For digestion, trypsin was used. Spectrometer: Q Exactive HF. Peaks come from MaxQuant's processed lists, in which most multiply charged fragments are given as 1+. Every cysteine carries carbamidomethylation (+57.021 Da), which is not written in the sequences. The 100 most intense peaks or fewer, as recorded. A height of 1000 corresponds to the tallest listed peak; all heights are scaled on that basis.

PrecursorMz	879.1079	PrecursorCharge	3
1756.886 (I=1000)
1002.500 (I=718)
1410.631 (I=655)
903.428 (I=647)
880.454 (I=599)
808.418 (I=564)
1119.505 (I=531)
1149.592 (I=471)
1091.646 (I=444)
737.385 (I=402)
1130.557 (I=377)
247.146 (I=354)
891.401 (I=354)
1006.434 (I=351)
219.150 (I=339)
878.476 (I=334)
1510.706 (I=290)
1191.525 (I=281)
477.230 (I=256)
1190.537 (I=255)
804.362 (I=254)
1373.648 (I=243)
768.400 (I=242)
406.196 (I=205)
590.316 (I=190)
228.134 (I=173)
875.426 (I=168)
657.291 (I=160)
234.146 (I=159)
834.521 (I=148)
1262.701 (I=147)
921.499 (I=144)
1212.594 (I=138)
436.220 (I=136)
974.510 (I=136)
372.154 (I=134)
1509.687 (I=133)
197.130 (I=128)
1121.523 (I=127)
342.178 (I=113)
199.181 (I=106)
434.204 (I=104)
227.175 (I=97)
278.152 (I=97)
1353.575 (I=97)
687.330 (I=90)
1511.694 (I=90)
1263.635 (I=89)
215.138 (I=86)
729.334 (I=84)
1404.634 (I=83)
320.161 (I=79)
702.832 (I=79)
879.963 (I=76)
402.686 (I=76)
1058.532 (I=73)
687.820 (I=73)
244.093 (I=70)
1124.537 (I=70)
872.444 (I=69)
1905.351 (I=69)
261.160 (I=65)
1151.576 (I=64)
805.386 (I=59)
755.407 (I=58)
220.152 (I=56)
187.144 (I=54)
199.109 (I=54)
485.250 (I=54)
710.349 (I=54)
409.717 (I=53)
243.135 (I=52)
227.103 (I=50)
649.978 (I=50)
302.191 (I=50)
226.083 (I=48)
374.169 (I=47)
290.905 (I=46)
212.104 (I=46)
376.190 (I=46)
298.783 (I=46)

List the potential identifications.
REEQNFVVQNEINNLAFLAGDSK (firm)

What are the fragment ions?
b8 at 1002.50; b7 at 903.43; y8 at 808.42; y11 at 1149.59; y7 at 737.39; b9 at 1130.56; y5 at 477.23; b6 at 804.36; b11 at 1373.65; y4 at 406.20; y6 at 590.32; b5 at 657.29; y2 at 234.15; y9 at 921.50; a8 at 974.51; EQN internal at 372.15; VQN internal at 342.18; b11++ at 687.33; b6++ at 402.69; AGD internal at 244.09

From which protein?
Ryanodine receptor 3 isoform X1 (ryr3, A0A8M3ALN1), residues 3318 to 3340.

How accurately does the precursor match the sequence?
That is an error of -0.7 ppm, since the calculated m/z is 879.1085.

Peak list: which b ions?
b5, b6, b7, b8, b9 and b11.